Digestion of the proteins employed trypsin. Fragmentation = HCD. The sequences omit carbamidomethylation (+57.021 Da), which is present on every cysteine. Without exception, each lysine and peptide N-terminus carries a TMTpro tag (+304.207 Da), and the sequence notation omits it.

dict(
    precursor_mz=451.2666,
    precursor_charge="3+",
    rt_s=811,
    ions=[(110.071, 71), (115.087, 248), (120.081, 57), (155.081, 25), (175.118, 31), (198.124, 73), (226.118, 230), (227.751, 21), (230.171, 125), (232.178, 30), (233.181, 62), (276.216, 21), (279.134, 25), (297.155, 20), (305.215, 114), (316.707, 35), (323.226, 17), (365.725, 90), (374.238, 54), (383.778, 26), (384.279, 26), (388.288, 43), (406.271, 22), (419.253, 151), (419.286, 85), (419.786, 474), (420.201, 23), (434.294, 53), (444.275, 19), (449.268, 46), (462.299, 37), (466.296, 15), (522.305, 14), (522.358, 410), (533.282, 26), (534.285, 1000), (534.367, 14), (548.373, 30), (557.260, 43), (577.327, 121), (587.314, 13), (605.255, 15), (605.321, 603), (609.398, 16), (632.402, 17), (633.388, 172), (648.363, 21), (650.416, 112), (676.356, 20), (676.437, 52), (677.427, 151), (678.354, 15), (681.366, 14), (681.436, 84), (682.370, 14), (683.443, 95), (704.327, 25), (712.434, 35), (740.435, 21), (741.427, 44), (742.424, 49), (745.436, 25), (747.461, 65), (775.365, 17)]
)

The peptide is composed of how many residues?
Residues: 7.

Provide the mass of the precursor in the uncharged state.
1350.778 Da; that is (m/z − 1.00728) times 3.

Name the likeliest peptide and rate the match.
NDAPQAK (99%)

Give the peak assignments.
int(PQ-CO) (198.124); int(PQ) (226.118); int(APQ) (297.155); tag ion (305.215); y4-NH3(2+) (365.725); y4(2+) (374.238); y1-NH3 (434.294); y2 (522.358); b2 (534.285); a3 (577.327); b3-H2O (587.314); b3 (605.321); y3-H2O (632.402); y3-NH3 (633.388); y3 (650.416)

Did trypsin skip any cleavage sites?
No.